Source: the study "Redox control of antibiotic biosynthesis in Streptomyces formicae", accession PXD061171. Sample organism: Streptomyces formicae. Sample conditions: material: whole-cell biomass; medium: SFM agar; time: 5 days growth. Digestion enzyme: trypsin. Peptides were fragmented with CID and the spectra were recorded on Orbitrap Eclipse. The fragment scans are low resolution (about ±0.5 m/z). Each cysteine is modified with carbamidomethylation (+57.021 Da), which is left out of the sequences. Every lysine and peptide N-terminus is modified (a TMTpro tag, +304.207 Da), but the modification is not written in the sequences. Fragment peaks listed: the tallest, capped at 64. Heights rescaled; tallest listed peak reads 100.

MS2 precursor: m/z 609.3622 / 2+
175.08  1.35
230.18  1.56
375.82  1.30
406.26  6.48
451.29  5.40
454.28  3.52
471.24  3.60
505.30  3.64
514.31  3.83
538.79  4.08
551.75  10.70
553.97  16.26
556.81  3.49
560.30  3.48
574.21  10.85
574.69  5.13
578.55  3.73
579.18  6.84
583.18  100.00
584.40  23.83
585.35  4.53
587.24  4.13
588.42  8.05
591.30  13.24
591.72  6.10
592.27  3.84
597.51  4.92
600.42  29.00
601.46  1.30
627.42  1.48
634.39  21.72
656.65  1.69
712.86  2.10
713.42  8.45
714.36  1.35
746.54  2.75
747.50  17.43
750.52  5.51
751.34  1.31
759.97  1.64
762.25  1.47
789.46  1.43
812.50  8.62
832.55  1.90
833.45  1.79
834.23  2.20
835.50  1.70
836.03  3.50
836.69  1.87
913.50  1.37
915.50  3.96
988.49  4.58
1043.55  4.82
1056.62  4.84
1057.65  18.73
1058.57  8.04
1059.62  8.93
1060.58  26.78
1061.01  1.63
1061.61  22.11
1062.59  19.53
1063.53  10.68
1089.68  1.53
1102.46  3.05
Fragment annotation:
471.24 → y5
584.40 → y6
713.42 → y7
812.50 → y8
406.26 → b1
505.30 → b2
634.39 → b3
747.50 → b4
915.50 → b6
1043.55 → b8
454.28 → y5-NH3
600.42 → p-H2O^2+
585.35 → y6 isotope
714.36 → y7 isotope
Best match: TVELPAGAR, 0.99
Mods: only the fixed ones | Formula: C47[13C]7H93N13[15N]2O16 | Error: -0.1 ppm | Bonds covered: 6 of 8 | Neutral mass: 1216.710 Da | Order taken from the database: P5-A6, G7-A8